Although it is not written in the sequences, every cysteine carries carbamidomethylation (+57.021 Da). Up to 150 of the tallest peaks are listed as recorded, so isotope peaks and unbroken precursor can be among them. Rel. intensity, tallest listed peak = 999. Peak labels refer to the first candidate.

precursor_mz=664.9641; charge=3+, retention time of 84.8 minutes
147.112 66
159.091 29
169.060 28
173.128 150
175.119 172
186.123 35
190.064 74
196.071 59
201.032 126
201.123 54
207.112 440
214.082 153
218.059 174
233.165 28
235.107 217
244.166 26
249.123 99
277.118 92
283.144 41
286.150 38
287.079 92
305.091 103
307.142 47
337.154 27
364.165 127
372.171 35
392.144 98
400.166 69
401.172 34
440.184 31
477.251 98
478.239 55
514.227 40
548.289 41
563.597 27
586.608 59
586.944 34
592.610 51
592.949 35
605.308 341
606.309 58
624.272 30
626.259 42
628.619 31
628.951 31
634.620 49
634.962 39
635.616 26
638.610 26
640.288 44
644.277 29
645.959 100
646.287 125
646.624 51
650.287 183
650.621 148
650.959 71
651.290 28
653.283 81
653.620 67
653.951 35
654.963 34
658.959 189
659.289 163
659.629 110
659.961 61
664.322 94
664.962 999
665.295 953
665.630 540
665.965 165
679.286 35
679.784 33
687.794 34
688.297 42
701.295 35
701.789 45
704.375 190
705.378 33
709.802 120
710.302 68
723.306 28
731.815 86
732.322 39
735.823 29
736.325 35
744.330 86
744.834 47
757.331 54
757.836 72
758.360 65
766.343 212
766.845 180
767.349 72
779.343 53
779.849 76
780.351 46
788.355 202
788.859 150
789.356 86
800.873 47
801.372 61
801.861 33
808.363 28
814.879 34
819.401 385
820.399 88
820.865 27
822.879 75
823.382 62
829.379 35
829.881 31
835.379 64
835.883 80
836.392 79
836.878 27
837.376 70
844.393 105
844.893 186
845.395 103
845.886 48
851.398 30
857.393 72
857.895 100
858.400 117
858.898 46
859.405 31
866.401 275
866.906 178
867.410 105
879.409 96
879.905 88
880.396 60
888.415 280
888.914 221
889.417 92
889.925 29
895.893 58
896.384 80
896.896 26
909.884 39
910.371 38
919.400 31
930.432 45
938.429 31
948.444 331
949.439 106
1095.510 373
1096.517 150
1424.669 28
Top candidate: no confident match
Neutral mass: 1991.870 Da

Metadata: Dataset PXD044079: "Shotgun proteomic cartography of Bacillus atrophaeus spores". The sample originates from Bacillus atrophaeus ATCC 9372. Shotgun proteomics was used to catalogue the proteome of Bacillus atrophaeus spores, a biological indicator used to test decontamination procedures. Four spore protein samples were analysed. Recorded for this sample: strain: ATCC 9372; material: spores; extract: SDS-PAGE single band, trypsin digest. Cleaved with trypsin. The measurements were made on Q Exactive HF.